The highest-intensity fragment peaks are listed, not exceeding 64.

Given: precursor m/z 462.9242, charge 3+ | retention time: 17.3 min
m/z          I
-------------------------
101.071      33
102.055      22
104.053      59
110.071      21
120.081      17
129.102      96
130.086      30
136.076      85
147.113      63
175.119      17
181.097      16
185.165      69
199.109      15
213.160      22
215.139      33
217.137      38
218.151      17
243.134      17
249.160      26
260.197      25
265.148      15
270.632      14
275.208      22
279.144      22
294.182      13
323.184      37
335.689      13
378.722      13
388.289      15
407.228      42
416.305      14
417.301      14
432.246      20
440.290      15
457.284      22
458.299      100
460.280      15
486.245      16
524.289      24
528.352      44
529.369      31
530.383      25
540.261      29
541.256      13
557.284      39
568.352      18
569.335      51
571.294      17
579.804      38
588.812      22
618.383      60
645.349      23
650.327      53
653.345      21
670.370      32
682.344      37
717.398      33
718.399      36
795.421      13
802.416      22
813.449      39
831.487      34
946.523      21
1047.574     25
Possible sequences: {"KGHYALMQPTIK": "99%"}
Mods: none
Chemical formula: C63H103N17O16S
Calculated mass: 1385.7489 Da
Precursor mass error: +1.3 ppm
Explained intensity: 51%
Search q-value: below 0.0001
Source protein: 4Fe-4S ferredoxin iron-sulfur binding domain-containing protein (Celly_1857, F0RCI3)
Position in protein: 467-478
Protein's organism: Cellulophaga lytica
Order taken from the database: K1-H3, M7-Q8, P9-T10
Fragment matches:
mz,ion
101.07,immonium Q
104.05,immonium M
110.07,immonium H
129.10,y1-H2O
130.09,y1-NH3
136.08,immonium Y
147.11,y1
181.10,int(PT-H2O)
199.11,int(PT)
215.14,int(TI)
260.20,y2
270.63,b5-NH3^2+
279.14,b5^2+
323.18,b3
335.69,b6^2+
407.23,y7-NH3^2+
440.29,y4-H2O
458.30,y4
486.25,b4
540.26,b5-NH3
557.28,b5
568.35,y5-H2O
569.34,y5-NH3
653.35,b6-NH3
670.37,b6
717.40,y6
813.45,y7-NH3

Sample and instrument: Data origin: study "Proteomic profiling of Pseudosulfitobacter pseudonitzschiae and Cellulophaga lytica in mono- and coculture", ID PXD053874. The study's record names Cellulophaga lytica and Pseudosulfitobacter pseudonitzschiae. Conditions of this sample: material: cells from agar colonies; medium: RMAR agar (1.2% agar). Digestion: trypsin. Instrument: Orbitrap Exploris 480 (fragmentation by HCD).